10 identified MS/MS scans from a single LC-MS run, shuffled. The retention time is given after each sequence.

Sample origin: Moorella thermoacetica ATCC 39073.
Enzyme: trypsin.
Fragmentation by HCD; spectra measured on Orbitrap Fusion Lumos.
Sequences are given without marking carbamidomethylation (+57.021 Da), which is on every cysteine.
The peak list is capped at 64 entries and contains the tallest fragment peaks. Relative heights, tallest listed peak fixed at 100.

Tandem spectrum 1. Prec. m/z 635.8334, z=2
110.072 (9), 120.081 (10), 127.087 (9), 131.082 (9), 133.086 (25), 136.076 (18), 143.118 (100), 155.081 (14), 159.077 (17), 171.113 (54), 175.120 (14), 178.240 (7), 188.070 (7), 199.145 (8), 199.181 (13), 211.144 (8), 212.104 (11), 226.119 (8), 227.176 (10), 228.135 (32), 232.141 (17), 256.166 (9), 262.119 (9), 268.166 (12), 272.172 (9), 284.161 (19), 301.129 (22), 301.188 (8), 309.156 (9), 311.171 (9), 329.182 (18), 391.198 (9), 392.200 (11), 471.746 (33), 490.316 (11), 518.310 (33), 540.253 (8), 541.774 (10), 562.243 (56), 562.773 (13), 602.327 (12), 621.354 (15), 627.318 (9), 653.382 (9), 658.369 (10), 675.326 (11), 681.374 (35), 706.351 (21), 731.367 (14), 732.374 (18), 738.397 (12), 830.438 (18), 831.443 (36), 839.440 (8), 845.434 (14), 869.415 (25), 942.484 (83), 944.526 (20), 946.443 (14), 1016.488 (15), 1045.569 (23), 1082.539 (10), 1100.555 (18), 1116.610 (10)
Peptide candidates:
* AVGTPGLIHYGW, probability 99%
Fragment matches: y2 +GW at 262.119, y4 +HY at 562.243, y5 +I at 675.326, y7 +GL at 845.434, y8 +P at 942.484, y8++ at 471.746, y10 +GT at 1100.555, b2 +AV at 171.113, b3 +G at 228.135, b4 +T at 329.182, y10-H2O at 1082.539, y10-H2O++ at 541.774, b4-H2O at 311.171, a2 at 143.118, a4 at 301.188, p-NH3++ at 627.318, int(PG-CO) at 127.087, int(GT-CO) at 131.082, int(PG) at 155.081, int(GT) at 159.077, int(LI-CO) at 199.181, int(LI) at 227.176, int(PGL) at 268.166, int(HY) at 301.129, int(PGLIH) at 518.310, int(PGLIHY) at 681.374, imm(H) at 110.072, imm(Y) at 136.076
RT: 80.6 min

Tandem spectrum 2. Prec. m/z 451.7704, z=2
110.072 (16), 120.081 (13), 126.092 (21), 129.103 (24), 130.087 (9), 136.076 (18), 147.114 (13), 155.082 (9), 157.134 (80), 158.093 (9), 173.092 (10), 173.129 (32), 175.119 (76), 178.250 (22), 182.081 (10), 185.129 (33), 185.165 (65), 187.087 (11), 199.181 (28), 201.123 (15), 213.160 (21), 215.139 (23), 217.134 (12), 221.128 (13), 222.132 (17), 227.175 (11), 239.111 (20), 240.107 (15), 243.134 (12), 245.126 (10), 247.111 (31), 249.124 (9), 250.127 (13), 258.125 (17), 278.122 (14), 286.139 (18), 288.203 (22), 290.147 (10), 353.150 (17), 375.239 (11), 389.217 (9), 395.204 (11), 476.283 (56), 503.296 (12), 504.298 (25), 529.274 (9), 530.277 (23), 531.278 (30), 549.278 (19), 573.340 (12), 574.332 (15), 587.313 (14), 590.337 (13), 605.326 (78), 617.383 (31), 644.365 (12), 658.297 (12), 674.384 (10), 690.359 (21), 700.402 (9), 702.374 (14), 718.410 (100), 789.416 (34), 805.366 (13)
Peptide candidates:
* ALLETISR, probability 99%
Fragment matches: y1 +R at 175.119, y3 +IS at 375.239, y4 +T at 476.283, y5 +E at 605.326, y6 +L at 718.410, b2 +AL at 185.129, y1-NH3 at 158.093, y2-NH3 at 245.126, y5-H2O at 587.313, y6-H2O at 700.402, a2 at 157.134
RT: 42.1 min

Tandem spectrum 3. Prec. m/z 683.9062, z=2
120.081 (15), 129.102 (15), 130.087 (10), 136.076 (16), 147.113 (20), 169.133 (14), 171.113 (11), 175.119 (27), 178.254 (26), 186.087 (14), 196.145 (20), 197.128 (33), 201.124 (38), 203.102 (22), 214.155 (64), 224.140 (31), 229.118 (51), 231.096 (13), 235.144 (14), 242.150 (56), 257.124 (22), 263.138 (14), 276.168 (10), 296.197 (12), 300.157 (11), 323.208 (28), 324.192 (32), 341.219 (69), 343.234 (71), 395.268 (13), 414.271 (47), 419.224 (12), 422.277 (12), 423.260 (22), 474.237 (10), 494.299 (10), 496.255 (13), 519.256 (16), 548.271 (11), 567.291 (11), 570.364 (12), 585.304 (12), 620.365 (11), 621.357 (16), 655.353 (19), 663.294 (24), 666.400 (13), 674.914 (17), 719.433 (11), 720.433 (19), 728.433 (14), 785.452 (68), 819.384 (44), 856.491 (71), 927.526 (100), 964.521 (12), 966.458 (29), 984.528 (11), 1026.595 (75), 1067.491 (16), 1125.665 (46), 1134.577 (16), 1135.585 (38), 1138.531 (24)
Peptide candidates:
* QLVVAAGGTGVAPVK, probability 99%
Fragment matches: y1 +K at 147.113, y3 +PV at 343.234, y4 +A at 414.271, y6 +GV at 570.364, y8 +GT at 728.433, y9 +G at 785.452, y10 +A at 856.491, y11 +A at 927.526, y12 +V at 1026.595, y13 +V at 1125.665, b2 +QL at 242.150, b3 +V at 341.219, y1-H2O at 129.102, y1-NH3 at 130.087, b2-H2O at 224.140, b3-H2O at 323.208, b3-NH3 at 324.192, b4-H2O at 422.277, b4-NH3 at 423.260, b5-NH3 at 494.299, a2 at 214.155, int(PV-CO) at 169.133, int(VA) at 171.113, int(AGG) at 186.087, int(PV) at 197.128, int(AAGG) at 257.124
RT: 41.3 min

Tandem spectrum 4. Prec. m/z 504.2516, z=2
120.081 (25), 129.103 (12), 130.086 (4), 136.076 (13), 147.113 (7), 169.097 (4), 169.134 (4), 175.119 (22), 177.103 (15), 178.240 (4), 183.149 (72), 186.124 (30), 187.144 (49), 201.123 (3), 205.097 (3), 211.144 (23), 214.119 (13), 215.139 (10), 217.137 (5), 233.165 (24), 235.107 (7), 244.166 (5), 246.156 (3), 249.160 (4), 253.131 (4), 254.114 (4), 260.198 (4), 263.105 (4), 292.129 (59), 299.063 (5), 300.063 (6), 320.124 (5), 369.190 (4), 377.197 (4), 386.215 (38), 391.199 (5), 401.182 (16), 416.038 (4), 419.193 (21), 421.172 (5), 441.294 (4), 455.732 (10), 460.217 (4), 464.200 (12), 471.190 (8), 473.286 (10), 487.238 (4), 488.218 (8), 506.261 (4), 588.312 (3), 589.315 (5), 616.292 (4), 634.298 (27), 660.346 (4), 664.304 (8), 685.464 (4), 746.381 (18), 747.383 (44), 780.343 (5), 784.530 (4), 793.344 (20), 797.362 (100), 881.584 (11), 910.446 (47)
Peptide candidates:
* PLYEQMAR, probability 99%
Fragment matches: y1 +R at 175.119, y2 +A at 246.156, y3 +M at 377.197, y4++ +Q at 253.131, y5 +E at 634.298, y6 +Y at 797.362, y7 +L at 910.446, y7++ at 455.732, b2 +PL at 211.144, y5-H2O at 616.292, a2 at 183.149, int(YEQ) at 421.172, imm(Y) at 136.076
RT: 33.7 min

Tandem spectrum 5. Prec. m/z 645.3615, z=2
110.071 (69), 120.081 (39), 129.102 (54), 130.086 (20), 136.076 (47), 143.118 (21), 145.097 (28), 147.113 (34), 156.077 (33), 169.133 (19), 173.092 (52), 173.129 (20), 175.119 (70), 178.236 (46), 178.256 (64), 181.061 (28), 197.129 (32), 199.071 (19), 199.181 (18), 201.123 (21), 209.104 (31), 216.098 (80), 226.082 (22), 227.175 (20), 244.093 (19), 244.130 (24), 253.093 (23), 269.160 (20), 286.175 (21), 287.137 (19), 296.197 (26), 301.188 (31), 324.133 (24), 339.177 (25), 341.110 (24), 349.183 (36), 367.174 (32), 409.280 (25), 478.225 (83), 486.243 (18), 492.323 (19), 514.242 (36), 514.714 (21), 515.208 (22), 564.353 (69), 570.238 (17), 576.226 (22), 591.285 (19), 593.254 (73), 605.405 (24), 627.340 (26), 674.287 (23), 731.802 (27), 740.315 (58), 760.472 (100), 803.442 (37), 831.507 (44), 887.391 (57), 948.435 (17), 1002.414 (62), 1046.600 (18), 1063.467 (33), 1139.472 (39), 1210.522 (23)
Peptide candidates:
* TAASQAPVPVVLH, probability 99%
Fragment matches: y1 +H at 156.077, y2 +L at 269.160, y5 +PVV at 564.353, y7 +PV at 760.472, y8 +A at 831.507, y10 +SQ at 1046.600, b2 +TA at 173.092, b3 +A at 244.130, a2 at 145.097, int(ASQ) at 287.137, int(VPV) at 296.197, int(PVVL) at 409.280, int(PVPVVL) at 605.405, imm(H) at 110.071
RT: 46.2 min

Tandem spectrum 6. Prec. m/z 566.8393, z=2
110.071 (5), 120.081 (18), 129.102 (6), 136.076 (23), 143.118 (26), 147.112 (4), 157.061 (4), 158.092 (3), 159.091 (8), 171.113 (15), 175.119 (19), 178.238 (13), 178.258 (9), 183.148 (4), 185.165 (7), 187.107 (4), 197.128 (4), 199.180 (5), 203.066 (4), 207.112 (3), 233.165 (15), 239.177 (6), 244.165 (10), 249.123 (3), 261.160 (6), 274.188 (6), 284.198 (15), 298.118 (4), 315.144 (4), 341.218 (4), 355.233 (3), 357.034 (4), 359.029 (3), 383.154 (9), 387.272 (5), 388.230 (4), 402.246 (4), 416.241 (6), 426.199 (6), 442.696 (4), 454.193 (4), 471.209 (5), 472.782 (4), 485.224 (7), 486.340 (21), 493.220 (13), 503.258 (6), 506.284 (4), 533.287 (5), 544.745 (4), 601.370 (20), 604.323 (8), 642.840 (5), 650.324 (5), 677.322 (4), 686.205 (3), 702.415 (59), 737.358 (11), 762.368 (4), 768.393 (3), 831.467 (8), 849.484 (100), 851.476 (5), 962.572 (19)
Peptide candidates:
* GLIFTN[Deamidated]VLVR, probability 99%
Fragment matches: y1 +R at 175.119, y2 +V at 274.188, y3 +L at 387.272, y4 +V at 486.340, y5 +N[Deamidated] at 601.370, y6 +T at 702.415, y7 +F at 849.484, y8 +I at 962.572, b2 +GL at 171.113, b3 +I at 284.198, y1-NH3 at 158.092, y7-H2O at 831.467, y7-H2O++ at 416.241, y8-H2O++ at 472.782, a2 at 143.118, int(IF-CO) at 233.165, int(FT) at 249.123, int(IF) at 261.160, imm(F) at 120.081
RT: 92.8 min

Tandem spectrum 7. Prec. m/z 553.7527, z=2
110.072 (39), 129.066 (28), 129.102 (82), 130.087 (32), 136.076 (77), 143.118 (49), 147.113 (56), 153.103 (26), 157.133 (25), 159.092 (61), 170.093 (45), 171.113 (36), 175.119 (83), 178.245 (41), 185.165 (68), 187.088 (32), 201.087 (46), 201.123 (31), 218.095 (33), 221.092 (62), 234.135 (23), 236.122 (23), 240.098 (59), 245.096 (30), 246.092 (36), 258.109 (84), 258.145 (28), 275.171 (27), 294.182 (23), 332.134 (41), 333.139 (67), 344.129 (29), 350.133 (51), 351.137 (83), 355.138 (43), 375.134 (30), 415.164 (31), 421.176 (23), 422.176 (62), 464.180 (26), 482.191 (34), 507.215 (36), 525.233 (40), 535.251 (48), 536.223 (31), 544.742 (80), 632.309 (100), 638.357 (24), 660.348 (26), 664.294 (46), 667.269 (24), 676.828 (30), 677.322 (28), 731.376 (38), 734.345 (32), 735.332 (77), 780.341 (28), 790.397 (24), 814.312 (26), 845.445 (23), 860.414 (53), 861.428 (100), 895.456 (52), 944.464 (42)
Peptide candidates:
* QGWAEMEQK, probability 99%
Fragment matches: y1 +K at 147.113, y2 +Q at 275.171, y4 +ME at 535.251, y5 +E at 664.294, y6 +A at 735.332, y1-H2O at 129.102, y1-NH3 at 130.087, y2-NH3 at 258.145, b3-NH3 at 355.138, b7-H2O at 814.312, p-H2O++ at 544.742, imm(W) at 159.092
RT: 35.0 min

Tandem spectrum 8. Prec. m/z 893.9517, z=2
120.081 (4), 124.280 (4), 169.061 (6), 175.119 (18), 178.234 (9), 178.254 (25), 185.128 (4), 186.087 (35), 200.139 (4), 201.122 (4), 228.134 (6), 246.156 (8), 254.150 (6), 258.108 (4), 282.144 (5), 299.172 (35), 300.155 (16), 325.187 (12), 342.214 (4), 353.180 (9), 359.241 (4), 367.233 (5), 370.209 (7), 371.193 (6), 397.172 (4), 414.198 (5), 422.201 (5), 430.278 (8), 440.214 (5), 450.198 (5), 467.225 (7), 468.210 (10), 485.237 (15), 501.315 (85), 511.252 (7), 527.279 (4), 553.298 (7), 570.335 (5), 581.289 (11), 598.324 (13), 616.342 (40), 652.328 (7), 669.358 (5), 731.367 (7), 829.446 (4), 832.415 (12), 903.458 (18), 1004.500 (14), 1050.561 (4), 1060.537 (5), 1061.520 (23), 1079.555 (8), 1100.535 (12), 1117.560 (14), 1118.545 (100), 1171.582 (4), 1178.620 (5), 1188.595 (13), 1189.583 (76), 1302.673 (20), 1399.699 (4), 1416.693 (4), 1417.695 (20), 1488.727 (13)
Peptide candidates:
* ANLADLAGGTATDN[Deamidated]AAIAR, probability 99%
Fragment matches: y1 +R at 175.119, y2 +A at 246.156, y3 +I at 359.241, y4 +A at 430.278, y5 +A at 501.315, y6 +N[Deamidated] at 616.342, y7 +D at 731.367, y8 +T at 832.415, y9 +A at 903.458, y10 +T at 1004.500, y11 +G at 1061.520, y12 +G at 1118.545, y13 +A at 1189.583, y14 +L at 1302.673, y15 +D at 1417.695, y16 +A at 1488.727, b2 +AN at 186.087, b3 +L at 299.172, b4 +A at 370.209, b5 +D at 485.237, b6 +L at 598.324, b7 +A at 669.358, y3-NH3 at 342.214, y12-H2O at 1100.535, b2-NH3 at 169.061, b3-NH3 at 282.144, b4-NH3 at 353.180, b5-H2O at 467.225, b5-NH3 at 468.210, b6-NH3 at 581.289, b7-NH3 at 652.328, int(LA) at 185.128, int(NL-CO) at 200.139, int(NL) at 228.134, int(N[Deamidated]AA) at 258.108, int(LAD) at 300.155, int(ADLA) at 371.193, int(NLAD) at 414.198
RT: 65.8 min

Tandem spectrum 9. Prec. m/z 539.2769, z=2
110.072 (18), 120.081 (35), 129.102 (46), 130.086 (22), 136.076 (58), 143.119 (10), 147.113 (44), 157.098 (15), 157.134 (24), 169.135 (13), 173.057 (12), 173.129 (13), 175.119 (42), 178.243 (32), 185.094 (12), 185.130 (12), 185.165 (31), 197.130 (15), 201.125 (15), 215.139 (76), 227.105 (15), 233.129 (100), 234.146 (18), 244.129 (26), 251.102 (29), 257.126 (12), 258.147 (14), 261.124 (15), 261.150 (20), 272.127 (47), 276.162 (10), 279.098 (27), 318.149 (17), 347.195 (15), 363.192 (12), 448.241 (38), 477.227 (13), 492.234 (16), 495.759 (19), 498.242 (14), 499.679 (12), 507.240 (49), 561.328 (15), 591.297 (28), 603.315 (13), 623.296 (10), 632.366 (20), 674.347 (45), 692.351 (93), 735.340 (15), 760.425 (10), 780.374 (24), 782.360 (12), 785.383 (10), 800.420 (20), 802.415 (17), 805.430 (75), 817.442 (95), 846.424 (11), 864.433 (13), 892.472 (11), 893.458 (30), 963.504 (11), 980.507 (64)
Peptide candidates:
* PYGQAITAEK, probability 90%
Fragment matches: y1 +K at 147.113, y2 +E at 276.162, y3 +A at 347.195, y4 +T at 448.241, y5 +I at 561.328, y6 +A at 632.366, y7 +Q at 760.425, y8 +G at 817.442, y9 +Y at 980.507, b2 +PY at 261.124, b3 +G at 318.149, b8 at 802.415, y1-H2O at 129.102, y1-NH3 at 130.086, y2-H2O at 258.147, y8-NH3 at 800.420, b8-NH3 at 785.383, a2 at 233.129, int(GQA) at 257.126, imm(Y) at 136.076
RT: 38.6 min

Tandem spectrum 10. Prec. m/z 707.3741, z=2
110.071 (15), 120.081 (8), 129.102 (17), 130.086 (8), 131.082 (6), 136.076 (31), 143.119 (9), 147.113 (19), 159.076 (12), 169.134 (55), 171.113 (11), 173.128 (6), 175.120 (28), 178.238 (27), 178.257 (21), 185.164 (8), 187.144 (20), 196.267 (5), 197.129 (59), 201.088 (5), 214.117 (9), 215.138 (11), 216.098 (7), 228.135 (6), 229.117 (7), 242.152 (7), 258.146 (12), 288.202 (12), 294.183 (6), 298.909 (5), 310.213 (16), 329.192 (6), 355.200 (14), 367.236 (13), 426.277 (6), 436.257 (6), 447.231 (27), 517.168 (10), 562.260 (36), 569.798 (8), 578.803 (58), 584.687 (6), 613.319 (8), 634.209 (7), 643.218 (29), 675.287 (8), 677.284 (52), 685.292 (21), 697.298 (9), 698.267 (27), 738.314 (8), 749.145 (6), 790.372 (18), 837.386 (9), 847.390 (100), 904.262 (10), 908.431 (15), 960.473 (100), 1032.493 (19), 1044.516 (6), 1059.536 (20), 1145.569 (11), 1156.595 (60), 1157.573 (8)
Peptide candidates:
* TGVPVIGLN[Deamidated]DSGGAR, probability 99%
Fragment matches: y1 +R at 175.120, y5 at 447.231, y6 +D at 562.260, y7 +N[Deamidated] at 677.284, y8 +L at 790.372, y9 +G at 847.390, y10 +I at 960.473, y11 +V at 1059.536, y12 +P at 1156.595, y12++ at 578.803, b2 +TG at 159.076, b3 +V at 258.146, b4 +P at 355.200, y12-H2O++ at 569.798, b5-H2O at 436.257, a2 at 131.082, int(IG-CO) at 143.119, int(VP-CO) at 169.134, int(IG) at 171.113, int(VP) at 197.129, int(LN[Deamidated]) at 229.117, int(PVI) at 310.213, int(PVIG) at 367.236
RT: 62.8 min